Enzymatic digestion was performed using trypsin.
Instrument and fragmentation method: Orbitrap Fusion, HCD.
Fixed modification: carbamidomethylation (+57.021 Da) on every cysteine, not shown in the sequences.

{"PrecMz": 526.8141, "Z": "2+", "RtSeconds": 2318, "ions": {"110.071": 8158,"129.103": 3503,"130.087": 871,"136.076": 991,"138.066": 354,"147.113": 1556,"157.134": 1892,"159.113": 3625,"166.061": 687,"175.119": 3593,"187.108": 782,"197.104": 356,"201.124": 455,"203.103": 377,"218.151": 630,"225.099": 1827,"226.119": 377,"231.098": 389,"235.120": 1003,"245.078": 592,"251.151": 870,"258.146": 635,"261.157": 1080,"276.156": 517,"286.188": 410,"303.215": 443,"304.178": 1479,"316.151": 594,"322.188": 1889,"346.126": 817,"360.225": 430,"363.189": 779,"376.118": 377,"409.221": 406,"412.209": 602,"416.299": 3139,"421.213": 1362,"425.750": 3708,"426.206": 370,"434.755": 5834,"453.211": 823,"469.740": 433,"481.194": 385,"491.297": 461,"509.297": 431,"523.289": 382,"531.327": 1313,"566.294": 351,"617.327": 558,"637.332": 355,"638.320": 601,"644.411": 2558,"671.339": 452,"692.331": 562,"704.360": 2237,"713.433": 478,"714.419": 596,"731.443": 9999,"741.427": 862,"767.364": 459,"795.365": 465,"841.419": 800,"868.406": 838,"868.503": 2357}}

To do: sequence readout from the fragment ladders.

Since the precursor at m/z 526.8141 has charge 2+, its neutral mass is 1051.614 Da.

From a start of water plus a proton (19.018), the y ions read from the C-terminal end:
y1 175.119: +156.101 = R
y2 303.215: +128.096 = K
y3 416.299: +113.084 = L/I
y4 531.327: +115.028 = D
y5 644.411: +113.084 = L/I
y6 731.443: +87.032 = S
y7 868.503: +137.060 = H
MH+ - last y ion: 184.12 = a gap that fits A + L/I (order open)

b ladder as read from the N-terminus, with a proton (1.007) as the base:
b? 322.188: +321.181 = a stretch of undetermined residues
b? 409.221: +87.033 = S
b? 637.332: +228.111 = a gap that fits D + L/I, or E + V, or M + P (order open)
From the end of the b ladder to the whole peptide (MH+, less water): 397.28 = a stretch of undetermined residues

Together the steps give [184.12 Da]HSLDLKR, with each open stretch written as its mass. Read L as L or I.

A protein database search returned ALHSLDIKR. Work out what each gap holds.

184.12 Da is AL, whose residues add up to 184.121.
The whole peptide comes to 1051.614 Da, against 1051.614 measured.

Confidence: very strong
Annotation: {"imm H": 110.071, "a2": 157.134, "y1": 175.119, "internal HS-CO": 197.104, "internal SL": 201.124, "internal HS": 225.099, "internal LH": 251.151, "y2-NH3": 286.188, "y2": 303.215, "b3-H2O": 304.178, "internal SLD": 316.151, "b3": 322.188, "b4": 409.221, "y3": 416.299, "y7-H2O²⁺": 425.750, "y7²⁺": 434.755, "internal HSLD": 453.211, "y8²⁺": 491.297, "y4": 531.327, "b6": 637.332, "y5": 644.411, "y6-H2O": 713.433, "y6-NH3": 714.419, "y6": 731.443, "y7": 868.503}